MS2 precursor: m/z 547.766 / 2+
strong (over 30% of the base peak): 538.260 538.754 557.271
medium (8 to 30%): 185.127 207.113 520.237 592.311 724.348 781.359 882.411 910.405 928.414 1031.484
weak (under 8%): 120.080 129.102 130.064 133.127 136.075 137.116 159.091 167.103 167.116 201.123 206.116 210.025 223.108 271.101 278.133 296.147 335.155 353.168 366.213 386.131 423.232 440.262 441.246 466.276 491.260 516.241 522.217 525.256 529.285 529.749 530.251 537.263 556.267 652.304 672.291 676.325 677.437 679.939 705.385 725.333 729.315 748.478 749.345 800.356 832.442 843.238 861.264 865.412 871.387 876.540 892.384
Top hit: R[Label:13C(6)15N(4)]GAAGDWGER[Label:13C(6)15N(4)] [very strong]
Elemental formula: C32[13C]12H67N9[15N]8O15
Monoisotopic mass: 1093.5168 Da
Explained intensity: 68%
Backbone bonds with an ion: 9 of 9
Protein match: Nucleolar and coiled-body phosphoprotein 1 (NOLC1, Q14978)
Taxon: Homo sapiens
Residues whose order the peaks leave open: none
Peaks accounted for: 185.127 y1, 557.271 y4, 672.291 y5, 729.315 y6, 800.356 y7, 871.387 y8, 928.414 y9, 366.213 b4, 423.232 b5, 538.260 b6, 724.348 b7, 781.359 b8, 910.405 b9, 167.116 y1-H2O, 207.113 b2-NH3, 892.384 b9-H2O, 882.411 a9, 538.754 p-H2O^2, 159.091 immonium W

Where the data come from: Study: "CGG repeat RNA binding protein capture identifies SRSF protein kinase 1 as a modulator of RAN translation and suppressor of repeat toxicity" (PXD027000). Sample source (organism): Homo sapiens. The digest was prepared with trypsin. The instrument in this experiment was Orbitrap Fusion; ions were fragmented by HCD.